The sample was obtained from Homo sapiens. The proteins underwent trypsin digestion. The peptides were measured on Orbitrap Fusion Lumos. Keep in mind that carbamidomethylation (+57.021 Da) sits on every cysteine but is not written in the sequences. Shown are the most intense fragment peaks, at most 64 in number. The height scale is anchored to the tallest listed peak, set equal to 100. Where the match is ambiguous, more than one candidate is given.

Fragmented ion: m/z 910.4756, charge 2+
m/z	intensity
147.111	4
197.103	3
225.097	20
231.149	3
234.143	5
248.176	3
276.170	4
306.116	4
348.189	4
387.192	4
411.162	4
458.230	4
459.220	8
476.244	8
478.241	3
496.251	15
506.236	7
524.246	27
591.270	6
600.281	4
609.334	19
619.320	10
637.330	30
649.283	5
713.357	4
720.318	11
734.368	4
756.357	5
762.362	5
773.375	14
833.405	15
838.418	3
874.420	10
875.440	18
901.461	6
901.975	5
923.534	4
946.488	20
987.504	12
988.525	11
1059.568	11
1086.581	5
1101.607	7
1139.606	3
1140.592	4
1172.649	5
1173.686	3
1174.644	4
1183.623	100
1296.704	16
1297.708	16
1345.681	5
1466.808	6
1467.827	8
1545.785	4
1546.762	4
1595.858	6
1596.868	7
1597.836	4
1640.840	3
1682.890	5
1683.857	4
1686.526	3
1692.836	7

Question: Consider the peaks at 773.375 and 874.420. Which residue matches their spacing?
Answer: Delta = 101.045; match: threonine (T) (residue mass 101.048).

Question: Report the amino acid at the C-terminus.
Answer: Arginine (R).

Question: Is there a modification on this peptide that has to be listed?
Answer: The answer is no.

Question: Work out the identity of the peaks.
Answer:
1183.623	y(11)
637.330	b(6)
524.246	b(5)
225.097	b(2)
609.334	a(6)
1297.708	y(12) isotope
1296.704	y(12)
496.251	a(5)
773.375	y(7)
987.504	y(9)
619.320	b(6)-H2O
874.420	y(8)
1596.868	y(15) isotope
506.236	b(5)-H2O
1595.858	y(15)
1466.808	y(14)
1682.890	y(16)
1086.581	y(10)
411.162	b(4)
197.103	a(2)

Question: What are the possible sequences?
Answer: HSEGLLPVITPMAGNQR
Estimated confidence: 99%
Likely interfering peptide: KFEEDLLLLEDQNSK (2+), giving y(1) 147.111, y(2) 234.143, b(2) 276.170, y(3) 348.189, y(4) 476.244, y(5) 591.270, b(5) 649.283, y(6) 720.318, b(6) 762.362, y(7) 833.405, y(8) 946.488, y(9) 1059.568, y(10) 1172.649, b(11) 1345.681, y(14) 1692.836